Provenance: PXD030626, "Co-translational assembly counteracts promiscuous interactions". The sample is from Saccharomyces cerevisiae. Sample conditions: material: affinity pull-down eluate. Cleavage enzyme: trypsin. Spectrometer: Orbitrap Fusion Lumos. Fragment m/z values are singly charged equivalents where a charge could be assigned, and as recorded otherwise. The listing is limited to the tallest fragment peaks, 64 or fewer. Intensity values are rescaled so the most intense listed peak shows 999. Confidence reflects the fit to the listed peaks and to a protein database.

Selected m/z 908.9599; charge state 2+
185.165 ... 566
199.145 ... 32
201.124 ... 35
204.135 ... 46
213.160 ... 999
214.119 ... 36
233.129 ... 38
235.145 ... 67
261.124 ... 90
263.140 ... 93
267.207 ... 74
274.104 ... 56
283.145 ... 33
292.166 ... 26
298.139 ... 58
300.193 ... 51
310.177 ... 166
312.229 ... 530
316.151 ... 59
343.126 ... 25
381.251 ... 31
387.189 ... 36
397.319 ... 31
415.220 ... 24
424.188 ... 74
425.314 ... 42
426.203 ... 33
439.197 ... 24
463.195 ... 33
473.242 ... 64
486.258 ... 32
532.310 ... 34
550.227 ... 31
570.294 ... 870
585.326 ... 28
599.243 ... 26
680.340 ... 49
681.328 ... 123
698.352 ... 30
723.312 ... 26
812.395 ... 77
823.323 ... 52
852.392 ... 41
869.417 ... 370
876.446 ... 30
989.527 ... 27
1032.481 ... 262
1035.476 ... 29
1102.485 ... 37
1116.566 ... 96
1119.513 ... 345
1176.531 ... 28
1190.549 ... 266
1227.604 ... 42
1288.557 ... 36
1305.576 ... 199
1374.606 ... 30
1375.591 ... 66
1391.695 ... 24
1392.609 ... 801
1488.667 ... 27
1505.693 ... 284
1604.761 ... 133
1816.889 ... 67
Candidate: LVVISDASYGNQPYYK
Est. probability: 0.99
Modifications: none
Observed mass: 1815.905 Da
Residues whose order the peaks leave open: L1-V2, Y15-K16
Identified fragments: 310.177 -> y2 | 473.242 -> y3 | 570.294 -> y4 | 698.352 -> y5 | 812.395 -> y6 | 869.417 -> y7 | 1032.481 -> y8 | 1119.513 -> y9 | 1190.549 -> y10 | 1305.576 -> y11 | 1392.609 -> y12 | 1505.693 -> y13 | 1604.761 -> y14 | 213.160 -> b2 | 312.229 -> b3 | 425.314 -> b4 | 292.166 -> y2-H2O | 681.328 -> y5-NH3 | 852.392 -> y7-NH3 | 1102.485 -> y9-NH3 | 1288.557 -> y11-NH3 | 1374.606 -> y12-H2O | 1375.591 -> y12-NH3 | 1488.667 -> y13-NH3 | 185.165 -> a2 | 397.319 -> a4 | 199.145 -> internal VV | 201.124 -> internal IS | 233.129 -> internal PY-CO | 261.124 -> internal PY | 274.104 -> internal SDA | 298.139 -> internal ISD-H2O | 300.193 -> internal VIS | 316.151 -> internal ISD | 387.189 -> internal ISDA | 415.220 -> internal VISD | 424.188 -> internal PYY | 463.195 -> internal YGNQ